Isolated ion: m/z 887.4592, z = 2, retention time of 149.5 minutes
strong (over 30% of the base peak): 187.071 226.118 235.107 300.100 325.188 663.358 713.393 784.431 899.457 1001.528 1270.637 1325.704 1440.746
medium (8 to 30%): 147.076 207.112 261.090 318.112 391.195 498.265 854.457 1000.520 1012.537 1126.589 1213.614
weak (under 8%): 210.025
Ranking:
1. AYVGLGSNLDAPAEQLR | 99%
PTMs: none | Molecular formula: C77H124N22O26 | Intensity explained: 53% | Bond coverage: 10 of 16 | Observed mass: 1772.904 Da
Fragment matches: 713.393: y6, 784.431: y7, 899.457: y8, 1012.537: y9, 1126.589: y10, 1213.614: y11, 1270.637: y12, 1440.746: y14, 235.107: b2, 391.195: b4, 498.265: y9-NH3 2+, 207.112: a2, 187.071: DA internal

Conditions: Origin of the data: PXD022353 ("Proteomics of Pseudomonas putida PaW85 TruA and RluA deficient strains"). Species of origin: Pseudomonas putida KT2440. Sample details: strain: PaW85 (KT2440 isogenic); material: whole cells; genotype: wild type; medium: M9 glucose + casamino acids; time: mid-log phase. Proteolytic enzyme: trypsin. Acquisition was done on LTQ Orbitrap XL.